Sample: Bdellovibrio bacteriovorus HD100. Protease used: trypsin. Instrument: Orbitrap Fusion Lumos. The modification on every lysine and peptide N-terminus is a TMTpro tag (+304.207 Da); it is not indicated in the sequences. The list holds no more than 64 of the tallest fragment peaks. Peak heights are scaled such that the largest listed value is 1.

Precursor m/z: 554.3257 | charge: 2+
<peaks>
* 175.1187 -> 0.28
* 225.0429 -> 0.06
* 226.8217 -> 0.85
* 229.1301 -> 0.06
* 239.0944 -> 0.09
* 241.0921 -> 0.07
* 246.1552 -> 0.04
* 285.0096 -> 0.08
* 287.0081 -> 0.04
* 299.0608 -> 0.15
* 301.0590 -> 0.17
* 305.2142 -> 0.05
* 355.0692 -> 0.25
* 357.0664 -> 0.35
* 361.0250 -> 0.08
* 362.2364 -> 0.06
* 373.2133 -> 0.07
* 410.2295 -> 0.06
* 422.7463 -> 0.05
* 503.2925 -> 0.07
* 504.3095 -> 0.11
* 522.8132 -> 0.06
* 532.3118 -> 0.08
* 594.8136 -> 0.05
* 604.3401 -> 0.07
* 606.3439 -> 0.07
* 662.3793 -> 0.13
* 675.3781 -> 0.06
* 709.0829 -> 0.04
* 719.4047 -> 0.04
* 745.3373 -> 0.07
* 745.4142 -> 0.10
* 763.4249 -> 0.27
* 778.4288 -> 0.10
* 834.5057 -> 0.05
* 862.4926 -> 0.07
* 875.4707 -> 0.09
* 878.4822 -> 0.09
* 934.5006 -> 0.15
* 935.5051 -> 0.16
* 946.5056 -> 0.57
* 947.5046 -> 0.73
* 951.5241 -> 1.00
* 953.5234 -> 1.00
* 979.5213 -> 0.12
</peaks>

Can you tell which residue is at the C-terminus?
Arginine, i.e. R.

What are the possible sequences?
GAATGTVAR (confidence 0.99)

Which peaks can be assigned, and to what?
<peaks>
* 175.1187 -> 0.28 y1
* 225.0429 -> 0.06 none
* 226.8217 -> 0.85 none
* 229.1301 -> 0.06 y2-17
* 239.0944 -> 0.09 none
* 241.0921 -> 0.07 none
* 246.1552 -> 0.04 y2
* 285.0096 -> 0.08 none
* 287.0081 -> 0.04 none
* 299.0608 -> 0.15 none
* 301.0590 -> 0.17 none
* 305.2142 -> 0.05 intact tag
* 355.0692 -> 0.25 none
* 357.0664 -> 0.35 none
* 361.0250 -> 0.08 none
* 362.2364 -> 0.06 b1
* 373.2133 -> 0.07 none
* 410.2295 -> 0.06 none
* 422.7463 -> 0.05 none
* 503.2925 -> 0.07 y5
* 504.3095 -> 0.11 b3
* 522.8132 -> 0.06 none
* 532.3118 -> 0.08 none
* 594.8136 -> 0.05 none
* 604.3401 -> 0.07 y6
* 606.3439 -> 0.07 none
* 662.3793 -> 0.13 b5
* 675.3781 -> 0.06 y7
* 709.0829 -> 0.04 none
* 719.4047 -> 0.04 none
* 745.3373 -> 0.07 none
* 745.4142 -> 0.10 b6-18
* 763.4249 -> 0.27 b6
* 778.4288 -> 0.10 none
* 834.5057 -> 0.05 none
* 862.4926 -> 0.07 b7
* 875.4707 -> 0.09 none
* 878.4822 -> 0.09 none
* 934.5006 -> 0.15 none
* 935.5051 -> 0.16 none
* 946.5056 -> 0.57 none
* 947.5046 -> 0.73 none
* 951.5241 -> 1.00 none
* 953.5234 -> 1.00 none
* 979.5213 -> 0.12 none
</peaks>

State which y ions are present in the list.
y1, y2, y5, y6 and y7.

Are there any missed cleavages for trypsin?
No missed sites.

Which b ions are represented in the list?
b1, b3, b5, b6 and b7.

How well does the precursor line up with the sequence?
Referenced to the computed m/z of 554.3257, the error is 0.0 ppm.